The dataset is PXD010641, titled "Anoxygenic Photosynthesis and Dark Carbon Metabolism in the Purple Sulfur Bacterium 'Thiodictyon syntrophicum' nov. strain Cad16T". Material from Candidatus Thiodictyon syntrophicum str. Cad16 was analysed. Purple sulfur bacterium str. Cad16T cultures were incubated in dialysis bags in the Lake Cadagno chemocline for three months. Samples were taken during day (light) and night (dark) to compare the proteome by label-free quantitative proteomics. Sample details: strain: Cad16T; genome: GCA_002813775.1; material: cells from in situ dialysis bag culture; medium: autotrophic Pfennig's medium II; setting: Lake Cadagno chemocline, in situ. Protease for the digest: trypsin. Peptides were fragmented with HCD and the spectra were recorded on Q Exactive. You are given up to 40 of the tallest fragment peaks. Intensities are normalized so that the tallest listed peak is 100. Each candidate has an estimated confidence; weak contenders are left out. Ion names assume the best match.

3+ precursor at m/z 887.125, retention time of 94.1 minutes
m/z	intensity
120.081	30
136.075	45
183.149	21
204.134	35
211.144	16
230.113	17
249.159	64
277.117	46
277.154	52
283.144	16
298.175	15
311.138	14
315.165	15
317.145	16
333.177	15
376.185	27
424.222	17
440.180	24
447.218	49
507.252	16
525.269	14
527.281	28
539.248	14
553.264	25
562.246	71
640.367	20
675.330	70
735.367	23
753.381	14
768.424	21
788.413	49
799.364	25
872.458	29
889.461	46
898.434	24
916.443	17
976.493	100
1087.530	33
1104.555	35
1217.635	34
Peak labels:
120.081: immonium F
136.075: immonium Y
183.149: PL-CO internal
204.134: y2
211.144: PL internal
230.113: TQ internal
249.159: a2
277.117: FE internal
277.154: b2
283.144: YF-CO internal
298.175: PLS internal
311.138: YF internal
315.165: y3-H2O
317.145: STQ internal
333.177: y3
376.185: FEV internal
424.222: b3
440.180: YFE internal
447.218: y4
525.269: a4
527.281: PLSTQ internal
539.248: YFEV internal
553.264: b4
562.246: y5
640.367: PLSTQL internal
675.330: y6
735.367: b6-H2O
753.381: b6
788.413: y7
872.458: y16²⁺
889.461: y8
898.434: b7-H2O
916.443: b7
976.493: y9
1087.530: y10-NH3
1104.555: y10
1217.635: y11
Candidate: LYFEVTYPLSTQLQSTLLDNEGK - high
Mods: none
Theoretical neutral mass: 2658.3429 Da
Intensity explained: 95%
Backbone bonds with an ion: 15 of 22
Observed mass: 2658.353 Da